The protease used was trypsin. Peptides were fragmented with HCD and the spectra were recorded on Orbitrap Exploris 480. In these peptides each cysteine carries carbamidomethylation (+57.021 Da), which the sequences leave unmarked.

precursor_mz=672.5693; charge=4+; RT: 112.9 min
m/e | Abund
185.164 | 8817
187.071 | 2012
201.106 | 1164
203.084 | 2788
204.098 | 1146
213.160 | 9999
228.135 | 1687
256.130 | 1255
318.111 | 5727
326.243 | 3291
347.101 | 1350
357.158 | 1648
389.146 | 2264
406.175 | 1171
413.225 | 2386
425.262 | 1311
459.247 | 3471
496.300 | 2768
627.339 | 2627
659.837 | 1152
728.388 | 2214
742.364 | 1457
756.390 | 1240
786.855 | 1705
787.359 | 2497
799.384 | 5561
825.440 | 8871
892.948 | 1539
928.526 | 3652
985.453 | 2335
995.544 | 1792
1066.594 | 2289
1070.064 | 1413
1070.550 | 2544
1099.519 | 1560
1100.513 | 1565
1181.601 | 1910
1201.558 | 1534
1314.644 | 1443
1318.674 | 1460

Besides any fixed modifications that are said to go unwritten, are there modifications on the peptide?
No modification to report.

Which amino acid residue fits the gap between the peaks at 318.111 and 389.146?
Observed difference: 71.035. Matching residue: alanine (A). Residue mass: 71.037.

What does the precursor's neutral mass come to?
With 1.00728 as the proton mass, (m/z − 1.00728) × 4 = 2686.248 Da.

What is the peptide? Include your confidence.
MADACPGTVTFFAHDAGLPTMALHR 0.99

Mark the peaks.
825.440 → y7
318.111 → b3
203.084 → b2
496.300 → y4
627.339 → y5
413.225 → y7++
1066.594 → y10
389.146 → b4
728.388 → y6
1181.601 → y11
995.544 → y9
892.948 → y16++
1318.674 → y12
347.101 → internal-DAC
425.262 → y3
256.130 → internal-PGT
659.837 → y12++
Probable second peptide in the scan: VLLVQGTGFNWGAPDHFR (3+), giving b2 213.160, b3 326.243, y3 459.247, y6 742.364, y7 799.384